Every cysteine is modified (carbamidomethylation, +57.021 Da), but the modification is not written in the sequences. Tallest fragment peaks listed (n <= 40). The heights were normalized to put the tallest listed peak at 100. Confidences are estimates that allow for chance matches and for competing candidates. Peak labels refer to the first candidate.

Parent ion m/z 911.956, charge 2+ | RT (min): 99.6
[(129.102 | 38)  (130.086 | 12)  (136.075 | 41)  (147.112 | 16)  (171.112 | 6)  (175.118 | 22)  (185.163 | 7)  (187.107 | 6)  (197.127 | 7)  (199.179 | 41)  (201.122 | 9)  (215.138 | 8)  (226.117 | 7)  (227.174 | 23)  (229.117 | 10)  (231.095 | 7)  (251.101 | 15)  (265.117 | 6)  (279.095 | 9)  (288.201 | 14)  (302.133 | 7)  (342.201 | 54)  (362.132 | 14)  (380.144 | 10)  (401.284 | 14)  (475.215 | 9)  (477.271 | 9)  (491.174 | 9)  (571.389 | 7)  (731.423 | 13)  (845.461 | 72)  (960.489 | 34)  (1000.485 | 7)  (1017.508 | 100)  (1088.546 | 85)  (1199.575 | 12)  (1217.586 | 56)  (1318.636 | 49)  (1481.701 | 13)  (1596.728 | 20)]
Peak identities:
175.12,y1
288.20,y2
401.28,y3
571.39,y5
731.42,y6
845.46,y7
960.49,y8
1017.51,y9
1088.55,y10
1217.59,y11
1318.64,y12
1481.70,y13
1596.73,y14
227.17,b2
342.20,b3
1000.49,y9-17
1199.58,y11-18
199.18,a2
171.11,internal-GL
201.12,internal-LD-28
229.12,internal-LD
231.10,internal-TE
251.10,internal-DY-28
265.12,internal-YT
279.10,internal-DY
302.13,internal-TEA
362.13,internal-DYT-18
380.14,internal-DYT
136.08,Imm-Y
Best hit: LLDYTEAGDNCGLLLR
Match confidence: 0.99
Close rivals: none
Elemental formula: C78H127N21O27S
Backbone bonds with an ion: 13 of 15
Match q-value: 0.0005
Residues the ladder does not order: G12-L13

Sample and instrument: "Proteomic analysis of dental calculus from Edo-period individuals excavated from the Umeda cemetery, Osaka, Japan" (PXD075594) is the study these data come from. Recorded for this sample: organism: Homo sapiens; material: dental calculus (archaeological). Proteins were digested with trypsin. How were the spectra acquired? On Q Exactive Plus, using HCD.